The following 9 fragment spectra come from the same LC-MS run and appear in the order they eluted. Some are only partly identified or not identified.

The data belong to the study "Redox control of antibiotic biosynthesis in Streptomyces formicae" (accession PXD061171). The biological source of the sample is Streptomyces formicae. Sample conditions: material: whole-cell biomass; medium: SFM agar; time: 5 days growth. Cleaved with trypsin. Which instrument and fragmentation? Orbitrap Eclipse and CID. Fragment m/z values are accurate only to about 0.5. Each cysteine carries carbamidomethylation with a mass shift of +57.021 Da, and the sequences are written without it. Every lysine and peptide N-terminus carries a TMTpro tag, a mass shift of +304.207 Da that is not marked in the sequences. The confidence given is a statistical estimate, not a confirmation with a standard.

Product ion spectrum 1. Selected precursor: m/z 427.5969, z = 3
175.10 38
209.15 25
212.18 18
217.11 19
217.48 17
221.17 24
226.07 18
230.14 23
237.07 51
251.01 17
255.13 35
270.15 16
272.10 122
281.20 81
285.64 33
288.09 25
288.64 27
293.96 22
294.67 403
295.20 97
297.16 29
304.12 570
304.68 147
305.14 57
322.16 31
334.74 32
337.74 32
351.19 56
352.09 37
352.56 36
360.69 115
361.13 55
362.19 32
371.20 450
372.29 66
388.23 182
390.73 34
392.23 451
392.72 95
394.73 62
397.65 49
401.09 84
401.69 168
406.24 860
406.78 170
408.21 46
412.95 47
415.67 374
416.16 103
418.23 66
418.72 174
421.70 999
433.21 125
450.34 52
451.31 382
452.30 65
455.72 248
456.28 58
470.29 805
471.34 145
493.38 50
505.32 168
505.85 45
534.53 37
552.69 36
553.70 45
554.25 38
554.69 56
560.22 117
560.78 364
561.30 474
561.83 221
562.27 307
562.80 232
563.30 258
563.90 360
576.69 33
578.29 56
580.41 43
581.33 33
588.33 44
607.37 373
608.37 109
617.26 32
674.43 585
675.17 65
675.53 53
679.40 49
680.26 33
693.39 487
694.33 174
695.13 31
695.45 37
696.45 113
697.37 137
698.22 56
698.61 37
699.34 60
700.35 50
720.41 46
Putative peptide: GAQLHVVPR
Probability correct: 99%
Mass error: +0.3 ppm
From protein: Glycerol-3-phosphate ABC transporter, ATP-binding protein UgpC (KY5_3725, A0A291QBA0)
Residues: 353-361
Peak assignments: 175.10: y_1; 272.10: y_2; 304.12: y_5++; 360.69: y_6++; 371.20: y_3; 372.29: y_3 13C; 406.24: b_5++; 421.70: parent-H2O+++; 433.21: b_2; 455.72: b_6++; 470.29: y_4; 471.34: y_4 13C; 505.32: b_7++; 561.30: b_3; 607.37: y_5; 608.37: y_5 13C; 674.43: b_4; 720.41: y_6

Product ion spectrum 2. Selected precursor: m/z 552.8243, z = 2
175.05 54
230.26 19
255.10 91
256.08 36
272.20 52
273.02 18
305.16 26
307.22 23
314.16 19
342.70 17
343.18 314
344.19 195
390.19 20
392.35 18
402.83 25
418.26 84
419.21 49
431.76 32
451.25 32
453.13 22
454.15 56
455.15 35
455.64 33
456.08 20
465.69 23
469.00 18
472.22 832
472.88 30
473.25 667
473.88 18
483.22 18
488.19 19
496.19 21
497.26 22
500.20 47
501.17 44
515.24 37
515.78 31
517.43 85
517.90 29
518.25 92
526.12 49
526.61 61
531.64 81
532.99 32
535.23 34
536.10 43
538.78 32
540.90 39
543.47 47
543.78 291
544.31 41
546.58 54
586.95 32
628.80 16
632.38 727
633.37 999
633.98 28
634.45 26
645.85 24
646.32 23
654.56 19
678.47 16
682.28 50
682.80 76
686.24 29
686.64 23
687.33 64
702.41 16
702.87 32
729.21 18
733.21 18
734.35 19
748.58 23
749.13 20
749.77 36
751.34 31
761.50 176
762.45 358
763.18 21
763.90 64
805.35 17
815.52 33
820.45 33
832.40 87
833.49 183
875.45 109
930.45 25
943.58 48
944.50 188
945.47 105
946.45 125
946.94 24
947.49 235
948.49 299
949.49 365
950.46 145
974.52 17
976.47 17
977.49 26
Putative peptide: LVDEAPR selected as M+1
Probability correct: 99%
From protein: Xaa-Pro dipeptidyl-peptidase C-terminal domain-containing protein (KY5_7108, A0A291QKT7)
Residues: 281-287
Peak assignments: 175.05: y_1; 255.10: y_2-NH3; 272.20: y_2; 343.18: y_3; 418.26: b_1; 454.15: y_4-H2O; 472.22: y_4; 517.43: b_2; 632.38: b_3; 686.24: y_6; 761.50: b_4; 832.40: b_5

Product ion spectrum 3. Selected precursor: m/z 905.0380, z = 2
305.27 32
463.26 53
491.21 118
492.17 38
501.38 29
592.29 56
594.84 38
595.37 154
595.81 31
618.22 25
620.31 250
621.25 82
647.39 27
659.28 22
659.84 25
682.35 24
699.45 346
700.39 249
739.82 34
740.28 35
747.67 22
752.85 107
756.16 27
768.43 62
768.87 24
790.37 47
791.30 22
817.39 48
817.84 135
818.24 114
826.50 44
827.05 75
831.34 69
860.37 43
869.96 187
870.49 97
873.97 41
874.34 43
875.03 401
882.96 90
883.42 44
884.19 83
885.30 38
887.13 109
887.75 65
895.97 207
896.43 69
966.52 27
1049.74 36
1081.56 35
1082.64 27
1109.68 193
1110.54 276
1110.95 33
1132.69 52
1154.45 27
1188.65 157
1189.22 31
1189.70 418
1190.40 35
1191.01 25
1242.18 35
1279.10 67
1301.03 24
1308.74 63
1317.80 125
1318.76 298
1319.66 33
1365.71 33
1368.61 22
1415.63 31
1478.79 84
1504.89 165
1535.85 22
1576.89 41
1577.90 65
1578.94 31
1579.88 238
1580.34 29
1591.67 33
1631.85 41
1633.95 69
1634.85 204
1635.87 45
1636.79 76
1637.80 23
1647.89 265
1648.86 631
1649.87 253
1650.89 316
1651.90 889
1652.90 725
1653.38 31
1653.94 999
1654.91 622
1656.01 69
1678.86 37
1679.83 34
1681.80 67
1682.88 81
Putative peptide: WEGKPTGLGVR selected as M+1
Probability correct: 75%
Peak assignments: 463.26: a_1; 491.21: b_1; 492.17: b_1 13C; 501.38: y_5; 592.29: a_2; 620.31: b_2; 621.25: b_2 13C; 682.35: y_7-NH3; 699.45: y_7; 1109.68: b_4; 1188.65: y_9; 1189.70: b_5-NH3; 1317.80: y_10; 1633.95: b_10

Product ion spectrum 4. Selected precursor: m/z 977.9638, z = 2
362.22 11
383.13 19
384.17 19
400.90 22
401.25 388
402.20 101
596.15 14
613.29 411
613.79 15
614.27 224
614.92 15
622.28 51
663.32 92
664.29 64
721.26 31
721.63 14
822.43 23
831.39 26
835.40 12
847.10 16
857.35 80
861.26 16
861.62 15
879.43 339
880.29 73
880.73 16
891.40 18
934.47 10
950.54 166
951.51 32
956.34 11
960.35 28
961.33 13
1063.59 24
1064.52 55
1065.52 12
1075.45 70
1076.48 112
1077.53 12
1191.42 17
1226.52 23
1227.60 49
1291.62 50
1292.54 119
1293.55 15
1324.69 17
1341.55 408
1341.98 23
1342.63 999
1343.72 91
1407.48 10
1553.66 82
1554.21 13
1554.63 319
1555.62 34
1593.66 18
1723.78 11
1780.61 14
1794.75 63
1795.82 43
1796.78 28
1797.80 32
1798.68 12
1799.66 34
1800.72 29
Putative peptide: GWDTDALYDPDPER selected as M+1
Probability correct: 99%
From protein: Malonyl CoA-acyl carrier protein transacylase (KY5_7337, A0A291QLM9)
Residues: 3312-3325
Peak assignments: 362.22: b_1; 401.25: y_3; 402.20: y_3 13C; 613.29: y_5; 663.32: b_3; 879.43: b_5; 880.29: b_5 13C; 950.54: b_6; 951.51: b_6 13C; 1063.59: b_7; 1075.45: y_9; 1226.52: b_8; 1291.62: y_11; 1341.55: b_9; 1553.66: b_11

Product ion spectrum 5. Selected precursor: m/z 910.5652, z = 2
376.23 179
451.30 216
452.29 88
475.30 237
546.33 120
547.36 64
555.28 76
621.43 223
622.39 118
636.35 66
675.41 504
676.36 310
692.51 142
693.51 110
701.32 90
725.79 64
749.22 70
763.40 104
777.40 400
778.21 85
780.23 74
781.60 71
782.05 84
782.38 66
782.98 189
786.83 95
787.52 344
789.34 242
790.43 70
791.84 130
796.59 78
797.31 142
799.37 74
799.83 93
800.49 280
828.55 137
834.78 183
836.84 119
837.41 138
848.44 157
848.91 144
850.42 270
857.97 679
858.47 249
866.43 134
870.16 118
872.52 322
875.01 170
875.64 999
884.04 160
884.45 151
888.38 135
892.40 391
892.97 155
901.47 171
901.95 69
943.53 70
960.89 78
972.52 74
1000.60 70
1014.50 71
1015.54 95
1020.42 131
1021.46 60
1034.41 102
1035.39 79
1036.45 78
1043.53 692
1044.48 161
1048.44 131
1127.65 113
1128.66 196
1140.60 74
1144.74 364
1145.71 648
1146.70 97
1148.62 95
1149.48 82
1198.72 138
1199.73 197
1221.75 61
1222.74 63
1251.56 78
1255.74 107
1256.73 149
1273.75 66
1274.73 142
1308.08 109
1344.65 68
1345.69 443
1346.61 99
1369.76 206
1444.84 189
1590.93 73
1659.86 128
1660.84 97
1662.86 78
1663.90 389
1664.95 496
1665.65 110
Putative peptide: AVAEPELLAGLK selected as M+1
Probability correct: 90%
From protein: Choline-sulfatase (KY5_3888, A0A291QBM3)
Residues: 439-450
Peak assignments: 376.23: b_1; 451.30: y_1; 452.29: y_1 13C; 475.30: b_2; 546.33: b_3; 621.43: y_3; 622.39: y_3 13C; 675.41: b_4; 692.51: y_4; 787.52: y_5-H2O; 901.47: b_6; 1014.50: b_7; 1127.65: b_8; 1144.74: y_8; 1198.72: b_9; 1255.74: b_10; 1256.73: y_9-NH3; 1273.75: y_9

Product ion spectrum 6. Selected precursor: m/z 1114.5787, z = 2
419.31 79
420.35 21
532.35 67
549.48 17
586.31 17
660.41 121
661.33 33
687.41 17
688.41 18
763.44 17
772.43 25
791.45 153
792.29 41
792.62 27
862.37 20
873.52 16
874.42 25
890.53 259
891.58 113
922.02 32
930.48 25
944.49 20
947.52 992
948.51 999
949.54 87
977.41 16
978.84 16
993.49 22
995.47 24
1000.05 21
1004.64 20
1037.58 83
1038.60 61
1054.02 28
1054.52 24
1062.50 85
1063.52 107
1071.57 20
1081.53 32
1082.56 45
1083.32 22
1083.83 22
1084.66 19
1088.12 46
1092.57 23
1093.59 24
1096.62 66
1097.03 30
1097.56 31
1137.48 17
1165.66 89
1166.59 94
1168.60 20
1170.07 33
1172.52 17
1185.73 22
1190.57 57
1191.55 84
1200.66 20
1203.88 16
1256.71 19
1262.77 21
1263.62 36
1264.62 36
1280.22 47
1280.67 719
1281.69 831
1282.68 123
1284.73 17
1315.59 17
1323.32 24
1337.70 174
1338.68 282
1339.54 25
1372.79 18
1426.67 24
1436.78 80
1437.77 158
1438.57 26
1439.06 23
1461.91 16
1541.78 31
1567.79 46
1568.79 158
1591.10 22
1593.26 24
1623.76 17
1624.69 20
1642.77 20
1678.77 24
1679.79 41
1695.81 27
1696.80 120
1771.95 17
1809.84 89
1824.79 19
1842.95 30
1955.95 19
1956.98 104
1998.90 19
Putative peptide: NIQMVFQ(+0.98)DPYTSLNPR
Probability correct: 60%
Competing matches: NIQ(+0.98)MVFQDPYTSLNPR, probability 20%; NIQMVFQDPYTSLNPR selected as M+1, probability 5%
A deamidated peptide is hard to tell from a heavier isotope of the unmodified one.
Peak assignments for the leading candidate: 419.31: b_1; 420.35: b_1 13C; 532.35: b_2; 586.31: y_5; 660.41: b_3; 661.33: b_3 13C; 687.41: y_6; 791.45: b_4; 792.29: b_4 13C; 873.52: b_5-NH3; 890.53: b_5; 891.58: b_5 13C; 930.48: y_8-NH3; 947.52: y_8; 1037.58: b_6; 1038.60: b_6 13C; 1062.50: y_9; 1166.59: b_7; 1191.55: y_10; 1263.62: b_8-H2O; 1264.62: b_8-NH3; 1281.69: b_8; 1282.68: b_8 13C; 1338.68: y_11; 1339.54: y_11 13C; 1437.77: y_12; 1438.57: y_12 13C; 1541.78: b_10; 1568.79: y_13; 1642.77: b_11; 1678.77: y_14-H2O; 1679.79: y_14-NH3; 1696.80: y_14; 1809.84: y_15; 1842.95: b_13; 1956.98: b_14

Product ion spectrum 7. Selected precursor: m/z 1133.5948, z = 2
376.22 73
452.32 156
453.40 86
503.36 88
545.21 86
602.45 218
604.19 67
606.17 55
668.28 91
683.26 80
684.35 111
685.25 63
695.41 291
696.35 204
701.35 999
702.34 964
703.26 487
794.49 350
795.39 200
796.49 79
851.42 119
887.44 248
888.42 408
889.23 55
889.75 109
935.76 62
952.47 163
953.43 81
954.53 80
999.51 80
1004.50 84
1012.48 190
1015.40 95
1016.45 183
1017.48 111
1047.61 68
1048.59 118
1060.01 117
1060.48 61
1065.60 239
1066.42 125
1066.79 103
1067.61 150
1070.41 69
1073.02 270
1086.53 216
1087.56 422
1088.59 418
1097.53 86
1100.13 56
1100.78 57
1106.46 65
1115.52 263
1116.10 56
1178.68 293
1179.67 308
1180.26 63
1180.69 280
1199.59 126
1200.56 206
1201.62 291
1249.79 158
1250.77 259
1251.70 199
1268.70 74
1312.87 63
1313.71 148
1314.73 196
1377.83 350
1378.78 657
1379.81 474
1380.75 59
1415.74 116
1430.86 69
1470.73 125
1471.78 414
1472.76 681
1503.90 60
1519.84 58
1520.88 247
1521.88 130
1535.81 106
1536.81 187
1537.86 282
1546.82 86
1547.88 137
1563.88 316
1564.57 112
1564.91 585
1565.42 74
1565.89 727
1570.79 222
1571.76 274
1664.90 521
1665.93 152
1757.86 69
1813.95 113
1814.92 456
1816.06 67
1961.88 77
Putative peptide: FGGEVGTLIAQ(+0.98)WPPMGSGR selected as M+1
Probability correct: 90%
From protein: Neprosin PEP catalytic domain-containing protein (KY5_7519, A0A291QLY1)
Residues: 332-350
Peak assignments: 376.22: y_4; 452.32: b_1; 604.19: y_6; 684.35: y_7-NH3; 685.25: y_7-NH3 13C; 695.41: b_4; 701.35: y_7; 794.49: b_5; 795.39: b_5 13C; 851.42: b_6; 887.44: y_8; 952.47: b_7; 953.43: b_7 13C; 999.51: y_9-NH3; 1016.45: y_9; 1017.48: y_9 13C; 1047.61: b_8-H2O; 1065.60: b_8; 1066.42: b_8 13C; 1070.41: y_10-NH3; 1087.56: y_10; 1178.68: b_9; 1200.56: y_11; 1249.79: b_10; 1313.71: y_12; 1378.78: b_11; 1379.81: b_11 13C; 1471.78: y_14; 1546.82: b_12-H2O; 1547.88: b_12-NH3; 1564.91: b_12; 1570.79: y_15; 1813.95: y_18

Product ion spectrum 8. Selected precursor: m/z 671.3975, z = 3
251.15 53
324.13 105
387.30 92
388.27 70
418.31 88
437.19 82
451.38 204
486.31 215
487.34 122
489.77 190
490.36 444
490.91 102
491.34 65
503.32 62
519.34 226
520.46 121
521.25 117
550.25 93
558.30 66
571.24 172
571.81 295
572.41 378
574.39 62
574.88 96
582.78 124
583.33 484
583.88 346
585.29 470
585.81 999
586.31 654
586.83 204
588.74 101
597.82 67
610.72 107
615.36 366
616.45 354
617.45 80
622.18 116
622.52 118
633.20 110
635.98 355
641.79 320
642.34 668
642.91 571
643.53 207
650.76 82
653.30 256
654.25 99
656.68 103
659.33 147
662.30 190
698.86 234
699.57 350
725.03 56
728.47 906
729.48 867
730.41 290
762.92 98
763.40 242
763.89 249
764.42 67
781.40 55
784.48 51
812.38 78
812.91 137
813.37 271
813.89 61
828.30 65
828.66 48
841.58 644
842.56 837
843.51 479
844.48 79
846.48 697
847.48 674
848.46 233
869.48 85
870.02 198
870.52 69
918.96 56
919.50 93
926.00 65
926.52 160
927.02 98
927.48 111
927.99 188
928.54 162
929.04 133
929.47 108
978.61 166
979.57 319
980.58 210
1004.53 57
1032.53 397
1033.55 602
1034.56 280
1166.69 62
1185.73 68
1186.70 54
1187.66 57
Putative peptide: LTPTEWHLLEVLVR selected as M+2
Probability correct: 99%
Peak assignments: 387.30: y_3; 418.31: b_1; 486.31: y_4; 489.77: y_8++; 519.34: b_2; 583.33: y_9++; 585.81: b_7++; 615.36: y_5; 642.34: b_8++; 698.86: b_9++; 728.47: y_6; 763.40: b_10++; 812.91: b_11++; 841.58: y_7; 846.48: b_5; 869.48: b_12++; 978.61: y_8; 1004.53: a_6; 1032.53: b_6

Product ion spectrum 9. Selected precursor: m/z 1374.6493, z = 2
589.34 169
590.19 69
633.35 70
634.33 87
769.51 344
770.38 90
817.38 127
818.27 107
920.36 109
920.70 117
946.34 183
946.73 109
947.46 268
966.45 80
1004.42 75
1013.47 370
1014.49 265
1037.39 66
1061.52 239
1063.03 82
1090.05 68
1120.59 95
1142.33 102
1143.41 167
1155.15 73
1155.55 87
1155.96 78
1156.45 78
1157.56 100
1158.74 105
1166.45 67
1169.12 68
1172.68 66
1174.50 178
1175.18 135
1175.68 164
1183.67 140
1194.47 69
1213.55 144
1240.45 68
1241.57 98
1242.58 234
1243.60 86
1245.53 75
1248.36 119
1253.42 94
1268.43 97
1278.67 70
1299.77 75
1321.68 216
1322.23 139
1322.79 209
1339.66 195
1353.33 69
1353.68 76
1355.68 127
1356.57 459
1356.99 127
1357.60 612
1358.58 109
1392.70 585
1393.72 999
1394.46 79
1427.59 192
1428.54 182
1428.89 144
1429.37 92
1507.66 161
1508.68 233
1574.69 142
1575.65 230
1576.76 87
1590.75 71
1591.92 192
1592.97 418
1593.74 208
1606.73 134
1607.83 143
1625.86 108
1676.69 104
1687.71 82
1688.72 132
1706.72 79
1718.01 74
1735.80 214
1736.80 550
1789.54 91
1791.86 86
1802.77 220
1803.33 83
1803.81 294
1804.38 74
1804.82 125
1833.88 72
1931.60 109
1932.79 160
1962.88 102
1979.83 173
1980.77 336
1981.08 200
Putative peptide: EGYDEDEVDAFLDEVEAELTR
Probability correct: 90%
Mass error: +7.9 ppm
From protein: Cell wall synthesis protein Wag31 (KY5_2057c, A0A291Q6F7)
Residues: 20-40
Peak assignments: 589.34: y_5; 590.19: y_5 13C; 769.51: b_4; 770.38: b_4 13C; 817.38: y_7; 946.34: y_8; 1013.47: b_6; 1014.49: b_6 13C; 1061.52: y_9; 1157.56: y_10-NH3; 1174.50: y_10; 1213.55: a_8; 1241.57: b_8; 1321.68: y_11; 1356.57: b_9; 1392.70: y_12; 1427.59: b_10; 1428.54: b_10 13C; 1507.66: y_13; 1574.69: b_11; 1606.73: y_14; 1607.83: y_14 13C; 1687.71: b_12; 1735.80: y_15; 1802.77: b_13; 1833.88: y_16-NH3; 1962.88: y_17-NH3; 1979.83: y_17